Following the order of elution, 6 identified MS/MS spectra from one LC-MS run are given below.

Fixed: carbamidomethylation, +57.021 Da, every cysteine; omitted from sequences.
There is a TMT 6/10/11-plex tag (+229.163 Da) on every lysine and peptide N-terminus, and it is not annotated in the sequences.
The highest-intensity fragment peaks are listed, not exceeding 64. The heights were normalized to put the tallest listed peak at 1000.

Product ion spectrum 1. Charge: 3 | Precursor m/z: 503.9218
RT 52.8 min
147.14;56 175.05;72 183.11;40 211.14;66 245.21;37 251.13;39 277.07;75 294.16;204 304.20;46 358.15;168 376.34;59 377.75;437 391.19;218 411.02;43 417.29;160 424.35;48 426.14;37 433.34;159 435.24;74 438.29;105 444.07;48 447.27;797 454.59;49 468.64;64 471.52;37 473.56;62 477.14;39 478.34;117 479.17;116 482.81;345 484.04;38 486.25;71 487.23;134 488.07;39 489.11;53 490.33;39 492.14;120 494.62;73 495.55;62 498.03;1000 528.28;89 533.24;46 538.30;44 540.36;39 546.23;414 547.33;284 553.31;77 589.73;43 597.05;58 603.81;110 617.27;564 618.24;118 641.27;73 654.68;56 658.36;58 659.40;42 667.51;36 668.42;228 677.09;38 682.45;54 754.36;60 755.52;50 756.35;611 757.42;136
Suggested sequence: FTYDHAELER
Confidence in the match: firm
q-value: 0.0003
Annotated peaks:
147.14;56[?] 175.05;72[y1] 183.11;40[?] 211.14;66[?] 245.21;37[?] 251.13;39[?] 277.07;75[?] 294.16;204[?] 304.20;46[y2] 358.15;168[?] 376.34;59[?] 377.75;437[y6++] 391.19;218[?] 411.02;43[?] 417.29;160[y3] 424.35;48[?] 426.14;37[?] 433.34;159[?] 435.24;74[y7++] 438.29;105[b5-H2O++] 444.07;48[?] 447.27;797[b5++] 454.59;49[?] 468.64;64[?] 471.52;37[?] 473.56;62[?] 477.14;39[?] 478.34;117[b2] 479.17;116[?] 482.81;345[b6++] 484.04;38[?] 486.25;71[?] 487.23;134[?] 488.07;39[?] 489.11;53[?] 490.33;39[?] 492.14;120[?] 494.62;73[?] 495.55;62[?] 498.03;1000[prec-H2O+++] 528.28;89[y4-H2O] 533.24;46[?] 538.30;44[?] 540.36;39[?] 546.23;414[y4] 547.33;284[?] 553.31;77[?] 589.73;43[?] 597.05;58[?] 603.81;110[b8++] 617.27;564[y5] 618.24;118[y5 13C] 641.27;73[b3] 654.68;56[?] 658.36;58[?] 659.40;42[?] 667.51;36[?] 668.42;228[b9++] 677.09;38[?] 682.45;54[?] 754.36;60[y6] 755.52;50[?] 756.35;611[b4] 757.42;136[b4 13C]

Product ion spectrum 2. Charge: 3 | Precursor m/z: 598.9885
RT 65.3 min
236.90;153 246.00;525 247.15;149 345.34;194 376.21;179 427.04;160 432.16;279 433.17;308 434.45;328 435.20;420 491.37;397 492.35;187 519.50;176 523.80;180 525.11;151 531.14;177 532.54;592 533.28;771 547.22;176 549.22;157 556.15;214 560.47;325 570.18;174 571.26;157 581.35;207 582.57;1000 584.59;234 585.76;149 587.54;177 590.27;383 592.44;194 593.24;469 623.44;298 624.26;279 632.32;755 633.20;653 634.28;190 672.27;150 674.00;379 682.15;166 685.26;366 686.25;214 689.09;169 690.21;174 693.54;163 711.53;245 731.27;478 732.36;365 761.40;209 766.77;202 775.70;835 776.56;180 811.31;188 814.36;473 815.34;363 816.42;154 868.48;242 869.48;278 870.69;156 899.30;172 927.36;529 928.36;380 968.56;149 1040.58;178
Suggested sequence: APTADEIHVTVGEAR
Confidence in the match: firm
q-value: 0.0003
Annotated peaks:
236.90;153[?] 246.00;525[y2] 247.15;149[?] 345.34;194[?] 376.21;179[?] 427.04;160[?] 432.16;279[y4] 433.17;308[y12+++] 434.45;328[?] 435.20;420[y8++] 491.37;397[y9++] 492.35;187[?] 519.50;176[?] 523.80;180[b8-H2O++] 525.11;151[?] 531.14;177[y5] 532.54;592[?] 533.28;771[b8++] 547.22;176[?] 549.22;157[?] 556.15;214[y10++] 560.47;325[?] 570.18;174[b4] 571.26;157[?] 581.35;207[?] 582.57;1000[b9++] 584.59;234[?] 585.76;149[?] 587.54;177[?] 590.27;383[?] 592.44;194[?] 593.24;469[prec-H2O+++] 623.44;298[?] 624.26;279[?] 632.32;755[y6] 633.20;653[?] 634.28;190[?] 672.27;150[?] 674.00;379[?] 682.15;166[?] 685.26;366[b5] 686.25;214[b5 13C] 689.09;169[?] 690.21;174[?] 693.54;163[?] 711.53;245[?] 731.27;478[y7] 732.36;365[?] 761.40;209[?] 766.77;202[?] 775.70;835[b13++] 776.56;180[?] 811.31;188[b14++] 814.36;473[b6] 815.34;363[?] 816.42;154[?] 868.48;242[y8] 869.48;278[?] 870.69;156[?] 899.30;172[?] 927.36;529[b7] 928.36;380[b7 13C] 968.56;149[?] 1040.58;178[?]

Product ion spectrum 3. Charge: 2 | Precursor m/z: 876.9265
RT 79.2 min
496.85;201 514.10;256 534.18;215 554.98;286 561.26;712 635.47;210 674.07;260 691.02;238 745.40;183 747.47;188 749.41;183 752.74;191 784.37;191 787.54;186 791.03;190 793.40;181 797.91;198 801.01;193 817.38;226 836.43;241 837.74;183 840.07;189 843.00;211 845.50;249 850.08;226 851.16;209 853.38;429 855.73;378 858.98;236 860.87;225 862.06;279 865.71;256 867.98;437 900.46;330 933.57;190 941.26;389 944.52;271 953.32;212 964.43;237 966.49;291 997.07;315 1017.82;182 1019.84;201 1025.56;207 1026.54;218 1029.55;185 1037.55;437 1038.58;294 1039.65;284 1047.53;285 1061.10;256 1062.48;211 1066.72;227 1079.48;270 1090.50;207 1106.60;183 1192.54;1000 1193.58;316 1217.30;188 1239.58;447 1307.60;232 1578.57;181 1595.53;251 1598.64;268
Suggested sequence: SEDYELLCPNGAR
Confidence in the match: firm
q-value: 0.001
Annotated peaks:
496.85;201[?] 514.10;256[?] 534.18;215[?] 554.98;286[?] 561.26;712[b3] 635.47;210[?] 674.07;260[?] 691.02;238[?] 745.40;183[?] 747.47;188[?] 749.41;183[?] 752.74;191[?] 784.37;191[?] 787.54;186[?] 791.03;190[?] 793.40;181[?] 797.91;198[?] 801.01;193[?] 817.38;226[?] 836.43;241[?] 837.74;183[?] 840.07;189[?] 843.00;211[?] 845.50;249[?] 850.08;226[?] 851.16;209[?] 853.38;429[b5] 855.73;378[?] 858.98;236[?] 860.87;225[?] 862.06;279[?] 865.71;256[?] 867.98;437[prec-H2O++] 900.46;330[y8] 933.57;190[?] 941.26;389[?] 944.52;271[?] 953.32;212[?] 964.43;237[?] 966.49;291[b6] 997.07;315[?] 1017.82;182[?] 1019.84;201[?] 1025.56;207[?] 1026.54;218[?] 1029.55;185[y9] 1037.55;437[?] 1038.58;294[?] 1039.65;284[?] 1047.53;285[?] 1061.10;256[?] 1062.48;211[?] 1066.72;227[?] 1079.48;270[b7] 1090.50;207[?] 1106.60;183[?] 1192.54;1000[y10] 1193.58;316[y10 13C] 1217.30;188[?] 1239.58;447[b8] 1307.60;232[y11] 1578.57;181[?] 1595.53;251[?] 1598.64;268[?]

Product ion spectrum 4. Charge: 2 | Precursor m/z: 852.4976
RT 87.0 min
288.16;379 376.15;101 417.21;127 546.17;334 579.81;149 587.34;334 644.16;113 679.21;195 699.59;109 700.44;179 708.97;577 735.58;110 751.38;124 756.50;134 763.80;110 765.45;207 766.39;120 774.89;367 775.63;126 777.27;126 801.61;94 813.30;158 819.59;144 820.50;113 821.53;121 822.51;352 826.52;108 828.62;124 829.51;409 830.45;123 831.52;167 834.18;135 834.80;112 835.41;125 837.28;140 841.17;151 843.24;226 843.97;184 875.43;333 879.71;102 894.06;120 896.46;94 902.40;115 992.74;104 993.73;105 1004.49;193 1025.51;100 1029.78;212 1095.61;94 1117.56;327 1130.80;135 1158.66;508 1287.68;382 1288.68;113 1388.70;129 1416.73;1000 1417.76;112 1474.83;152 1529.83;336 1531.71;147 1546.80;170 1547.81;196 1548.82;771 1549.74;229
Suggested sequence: KIESLEEEIR
Confidence in the match: firm
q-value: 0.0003
Annotated peaks:
288.16;379[y2] 376.15;101[?] 417.21;127[y3] 546.17;334[y4] 579.81;149[b6++] 587.34;334[b1] 644.16;113[?] 679.21;195[?] 699.59;109[?] 700.44;179[b2] 708.97;577[b8++] 735.58;110[?] 751.38;124[?] 756.50;134[?] 763.80;110[?] 765.45;207[b9++] 766.39;120[?] 774.89;367[?] 775.63;126[?] 777.27;126[?] 801.61;94[a3] 813.30;158[?] 819.59;144[?] 820.50;113[?] 821.53;121[?] 822.51;352[?] 826.52;108[?] 828.62;124[?] 829.51;409[b3] 830.45;123[b3 13C] 831.52;167[?] 834.18;135[?] 834.80;112[?] 835.41;125[?] 837.28;140[?] 841.17;151[?] 843.24;226[?] 843.97;184[?] 875.43;333[y7] 879.71;102[?] 894.06;120[?] 896.46;94[?] 902.40;115[?] 992.74;104[?] 993.73;105[?] 1004.49;193[y8] 1025.51;100[?] 1029.78;212[?] 1095.61;94[?] 1117.56;327[y9] 1130.80;135[?] 1158.66;508[b6] 1287.68;382[b7] 1288.68;113[b7 13C] 1388.70;129[?] 1416.73;1000[b8] 1417.76;112[b8 13C] 1474.83;152[?] 1529.83;336[b9] 1531.71;147[?] 1546.80;170[?] 1547.81;196[?] 1548.82;771[?] 1549.74;229[?]

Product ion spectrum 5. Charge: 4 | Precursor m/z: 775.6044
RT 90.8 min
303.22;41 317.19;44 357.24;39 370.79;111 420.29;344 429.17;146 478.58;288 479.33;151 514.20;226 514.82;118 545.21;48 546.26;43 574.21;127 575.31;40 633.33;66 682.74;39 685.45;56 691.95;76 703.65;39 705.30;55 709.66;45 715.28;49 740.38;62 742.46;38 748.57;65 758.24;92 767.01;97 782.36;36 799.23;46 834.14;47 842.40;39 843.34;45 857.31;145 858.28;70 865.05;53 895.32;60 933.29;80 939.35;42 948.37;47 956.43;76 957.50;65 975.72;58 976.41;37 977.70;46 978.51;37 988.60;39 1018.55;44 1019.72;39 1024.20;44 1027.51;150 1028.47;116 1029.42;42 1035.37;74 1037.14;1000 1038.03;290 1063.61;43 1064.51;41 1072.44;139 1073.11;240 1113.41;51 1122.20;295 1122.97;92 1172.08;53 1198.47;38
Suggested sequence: SPCPSVVAPVCGSDASTYSNECELQR
Confidence in the match: firm
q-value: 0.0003
Annotated peaks:
303.22;41[y2] 317.19;44[b1] 357.24;39[?] 370.79;111[?] 420.29;344[b6-H2O++] 429.17;146[b6++] 478.58;288[?] 479.33;151[?] 514.20;226[b8++] 514.82;118[?] 545.21;48[y4] 546.26;43[?] 574.21;127[b3] 575.31;40[b3 13C] 633.33;66[?] 682.74;39[?] 685.45;56[?] 691.95;76[?] 703.65;39[?] 705.30;55[y5] 709.66;45[?] 715.28;49[?] 740.38;62[b5-H2O] 742.46;38[?] 748.57;65[?] 758.24;92[b5] 767.01;97[?] 782.36;36[?] 799.23;46[?] 834.14;47[?] 842.40;39[?] 843.34;45[?] 857.31;145[b6 or b15++] 858.28;70[?] 865.05;53[?] 895.32;60[?] 933.29;80[?] 939.35;42[?] 948.37;47[y7] 956.43;76[b7] 957.50;65[?] 975.72;58[?] 976.41;37[?] 977.70;46[?] 978.51;37[?] 988.60;39[?] 1018.55;44[?] 1019.72;39[?] 1024.20;44[?] 1027.51;150[b8] 1028.47;116[b8 13C] 1029.42;42[?] 1035.37;74[y8] 1037.14;1000[y18++] 1038.03;290[?] 1063.61;43[?] 1064.51;41[?] 1072.44;139[y19++] 1073.11;240[?] 1113.41;51[?] 1122.20;295[y20++] 1122.97;92[?] 1172.08;53[?] 1198.47;38[y9]

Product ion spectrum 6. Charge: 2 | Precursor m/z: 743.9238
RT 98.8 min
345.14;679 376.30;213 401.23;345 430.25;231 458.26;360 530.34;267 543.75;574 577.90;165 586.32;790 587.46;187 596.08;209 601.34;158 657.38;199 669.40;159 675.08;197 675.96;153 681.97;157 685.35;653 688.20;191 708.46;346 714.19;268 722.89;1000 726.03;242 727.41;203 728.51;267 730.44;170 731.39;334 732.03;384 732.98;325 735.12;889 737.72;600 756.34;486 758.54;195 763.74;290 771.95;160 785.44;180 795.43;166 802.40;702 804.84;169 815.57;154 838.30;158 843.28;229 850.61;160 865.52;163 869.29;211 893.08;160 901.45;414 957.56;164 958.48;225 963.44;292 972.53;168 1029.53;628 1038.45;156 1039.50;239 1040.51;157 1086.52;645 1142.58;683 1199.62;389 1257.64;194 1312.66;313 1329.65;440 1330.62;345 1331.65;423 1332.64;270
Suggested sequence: DIQVASNEILR
Confidence in the match: firm
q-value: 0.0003
Annotated peaks:
345.14;679[b1] 376.30;213[?] 401.23;345[y3] 430.25;231[a2] 458.26;360[b2] 530.34;267[y4] 543.75;574[?] 577.90;165[?] 586.32;790[b3] 587.46;187[b3 13C] 596.08;209[?] 601.34;158[?] 657.38;199[a4] 669.40;159[?] 675.08;197[?] 675.96;153[?] 681.97;157[?] 685.35;653[b4] 688.20;191[?] 708.46;346[?] 714.19;268[?] 722.89;1000[?] 726.03;242[?] 727.41;203[?] 728.51;267[?] 730.44;170[?] 731.39;334[y6] 732.03;384[?] 732.98;325[?] 735.12;889[prec-H2O++] 737.72;600[?] 756.34;486[b5] 758.54;195[?] 763.74;290[?] 771.95;160[?] 785.44;180[?] 795.43;166[?] 802.40;702[y7] 804.84;169[?] 815.57;154[?] 838.30;158[?] 843.28;229[?] 850.61;160[?] 865.52;163[?] 869.29;211[?] 893.08;160[?] 901.45;414[y8] 957.56;164[b7] 958.48;225[?] 963.44;292[?] 972.53;168[?] 1029.53;628[y9] 1038.45;156[?] 1039.50;239[?] 1040.51;157[?] 1086.52;645[b8] 1142.58;683[y10] 1199.62;389[b9] 1257.64;194[?] 1312.66;313[b10] 1329.65;440[?] 1330.62;345[?] 1331.65;423[?] 1332.64;270[?]

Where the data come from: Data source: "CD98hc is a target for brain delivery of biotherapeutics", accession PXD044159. Sample organism: Homo sapiens. Proteolysis: trypsin. Mass spectrometer: Orbitrap Fusion. Fragmentation method: CID. Expect fragment mass errors of up to 0.5 m/z.